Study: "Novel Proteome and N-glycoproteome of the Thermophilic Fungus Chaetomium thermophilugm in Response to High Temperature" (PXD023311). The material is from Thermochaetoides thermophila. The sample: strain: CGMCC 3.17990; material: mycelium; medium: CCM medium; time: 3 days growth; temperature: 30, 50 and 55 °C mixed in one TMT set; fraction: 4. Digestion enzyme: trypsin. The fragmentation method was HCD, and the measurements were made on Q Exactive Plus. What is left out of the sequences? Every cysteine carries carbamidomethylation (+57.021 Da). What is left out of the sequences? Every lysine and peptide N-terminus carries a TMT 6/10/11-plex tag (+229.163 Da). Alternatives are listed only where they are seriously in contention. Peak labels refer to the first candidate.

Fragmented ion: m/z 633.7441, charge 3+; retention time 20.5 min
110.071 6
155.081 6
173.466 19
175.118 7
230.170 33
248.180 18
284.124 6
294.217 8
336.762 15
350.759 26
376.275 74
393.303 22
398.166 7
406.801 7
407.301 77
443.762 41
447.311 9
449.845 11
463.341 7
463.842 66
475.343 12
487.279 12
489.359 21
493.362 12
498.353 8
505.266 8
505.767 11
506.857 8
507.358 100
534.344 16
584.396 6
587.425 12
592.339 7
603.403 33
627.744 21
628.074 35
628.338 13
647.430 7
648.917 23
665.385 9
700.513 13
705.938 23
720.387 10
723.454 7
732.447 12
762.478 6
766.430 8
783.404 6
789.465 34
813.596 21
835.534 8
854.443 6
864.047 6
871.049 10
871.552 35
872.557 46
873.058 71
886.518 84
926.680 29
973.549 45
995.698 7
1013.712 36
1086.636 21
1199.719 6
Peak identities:
376.28	y1 +K
489.36	y2 +I
603.40	y3 +N
732.45	y4 +E
789.47	y5 +G
886.52	y6 +P
443.76	y6++
973.55	y7 +S
487.28	y7++
1086.64	y8 +L
1199.72	y9 +I
587.43	b1 +K
294.22	b1++
700.51	b2 +I
350.76	b2++
813.60	b3 +I
407.30	b3++
926.68	b4 +L
463.84	b4++
1013.71	b5 +S
507.36	b5++
584.40	b7++ +PG
648.92	b8++ +E
705.94	b9++ +N
762.48	b10++ +I
995.70	b5-H2O
498.35	b5-H2O++
627.74	precursor-H2O+++
628.07	precursor-NH3+++
155.08	internal-PG
284.12	internal-PGE
398.17	internal-PGEN
230.17	whole tag
Candidate sequences:
#1 KIILSPGENIK (confidence 99%)
Mods: only the fixed ones | From protein: Putative curved DNA-binding protein (CTHT_0023380, G0S4S7) | Order not fixed by the main ion series: none